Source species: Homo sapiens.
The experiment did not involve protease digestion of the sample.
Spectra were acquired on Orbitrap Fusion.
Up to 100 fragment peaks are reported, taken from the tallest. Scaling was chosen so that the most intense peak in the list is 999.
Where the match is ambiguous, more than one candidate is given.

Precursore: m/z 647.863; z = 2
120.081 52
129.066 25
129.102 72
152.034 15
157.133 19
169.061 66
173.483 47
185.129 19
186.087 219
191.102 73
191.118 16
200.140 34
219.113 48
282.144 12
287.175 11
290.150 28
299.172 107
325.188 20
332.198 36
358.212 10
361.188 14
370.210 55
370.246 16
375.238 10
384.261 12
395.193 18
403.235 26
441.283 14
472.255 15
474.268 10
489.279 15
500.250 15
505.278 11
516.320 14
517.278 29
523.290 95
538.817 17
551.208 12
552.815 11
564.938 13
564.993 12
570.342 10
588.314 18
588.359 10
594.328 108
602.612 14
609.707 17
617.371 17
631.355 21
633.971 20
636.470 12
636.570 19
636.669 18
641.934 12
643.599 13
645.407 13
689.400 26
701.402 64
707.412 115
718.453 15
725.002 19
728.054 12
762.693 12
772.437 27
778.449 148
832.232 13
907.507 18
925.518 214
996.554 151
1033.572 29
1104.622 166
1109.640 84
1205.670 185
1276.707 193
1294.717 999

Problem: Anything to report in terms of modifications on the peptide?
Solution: No modifications to list.

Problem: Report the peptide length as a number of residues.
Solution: 13 residues in total.

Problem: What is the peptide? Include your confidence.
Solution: GQLAFALAKGFTA (prob. 0.99)

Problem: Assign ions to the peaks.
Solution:
191.102,y2
395.193,y4
523.290,y5
594.328,y6
707.412,y7
778.449,y8
925.518,y9
996.554,y10
1109.640,y11
186.087,b2
299.172,b3
370.210,b4
517.278,b5
588.314,b6
701.402,b7
772.437,b8
1104.622,b11
552.815,b11²⁺
1205.670,b12
505.278,y5-H2O
689.400,y7-H2O
907.507,y9-H2O
169.061,b2-NH3
282.144,b3-NH3
500.250,b5-NH3
1294.717,precursor
157.133,int LA-CO
185.129,int LA
191.118,int AF-CO
200.140,int AK
219.113,int AF
290.150,int AFA
332.198,int LAF
370.246,int LAKG
384.261,int ALAK
403.235,int LAFA
120.081,immonium F